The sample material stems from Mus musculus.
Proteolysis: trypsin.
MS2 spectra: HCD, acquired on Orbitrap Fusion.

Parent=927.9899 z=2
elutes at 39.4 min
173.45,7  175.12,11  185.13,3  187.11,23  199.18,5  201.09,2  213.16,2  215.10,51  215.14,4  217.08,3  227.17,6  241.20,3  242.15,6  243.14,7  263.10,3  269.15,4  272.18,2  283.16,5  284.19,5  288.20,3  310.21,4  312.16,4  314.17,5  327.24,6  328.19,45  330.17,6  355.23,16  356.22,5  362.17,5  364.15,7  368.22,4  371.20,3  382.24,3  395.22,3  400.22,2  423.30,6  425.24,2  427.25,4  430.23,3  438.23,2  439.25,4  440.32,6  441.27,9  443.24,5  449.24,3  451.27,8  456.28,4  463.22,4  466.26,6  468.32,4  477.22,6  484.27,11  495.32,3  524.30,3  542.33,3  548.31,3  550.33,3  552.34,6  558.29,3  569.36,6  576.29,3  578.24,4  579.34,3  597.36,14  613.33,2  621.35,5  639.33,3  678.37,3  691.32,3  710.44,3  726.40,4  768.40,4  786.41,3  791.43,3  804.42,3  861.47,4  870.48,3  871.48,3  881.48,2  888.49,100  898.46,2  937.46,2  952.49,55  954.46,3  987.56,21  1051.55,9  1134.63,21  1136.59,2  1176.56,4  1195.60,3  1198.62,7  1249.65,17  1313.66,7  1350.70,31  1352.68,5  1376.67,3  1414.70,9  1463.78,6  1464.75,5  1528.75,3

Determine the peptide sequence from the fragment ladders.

Precursor neutral mass is 1853.965 Da (m/z 927.9899, charge state 2+).

The y series is read from the C-terminus and starts from water plus a proton (19.018):
y1 175.12: +156.10 = R
y2 288.20: +113.08 = L/I
y3 451.27: +163.07 = Y
y4 550.33: +99.06 = V
y6 768.40: +218.07 = a gap consistent with A + M(+15.99), or M + S
y8 952.49: +184.09 = a gap consistent with P + S
y9 1051.55: +99.06 = V
y10 1198.62: +147.07 = F
y11 1313.66: +115.04 = D
y12 1414.70: +101.04 = T
Intact peptide (MH+) less the final y ion: 440.27 = an open gap

b series | from N-terminus | start H+ (1.007):
b2 215.10: +214.09 = a gap consistent with D + V
b3 328.19: +113.09 = L/I
b4 441.27: +113.08 = L/I
b5 542.33: +101.06 = T
b7 804.42: +262.09 = a gap consistent with D + F, or M + M

These steps get as far as [214.09]LLTDFV[184.09][218.07]VYLR, leaving the gaps open. L is written for L/I.

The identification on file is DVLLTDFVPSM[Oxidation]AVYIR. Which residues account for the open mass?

214.09 Da is DV, whose residues add up to 214.095.
184.09 Da is PS, whose residues add up to 184.085.
218.07 Da is M[Oxidation]A, whose residues add up to 218.073.
Calculated mass 1853.960 Da; observed 1853.965 Da.

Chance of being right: 0.99
Interpreted peaks: 175.12 y1, 288.20 y2, 451.27 y3, 550.33 y4, 768.40 y6, 952.49 y8, 1051.55 y9, 1198.62 y10, 1313.66 y11, 1414.70 y12, 870.48 y15(2+), 215.10 b2, 328.19 b3, 441.27 b4, 542.33 b5, 804.42 b7, 888.49 y8-64, 987.56 y9-64, 1134.63 y10-64, 1249.65 y11-64, 1350.70 y12-64, 1463.78 y13-64, 861.47 y15-18(2+), 524.30 b5-18, 639.33 b6-18, 786.41 b7-18, 187.11 a2, 312.16 LTD-18 internal, 330.17 LTD internal, 362.17 DFV internal, 364.15 TDF internal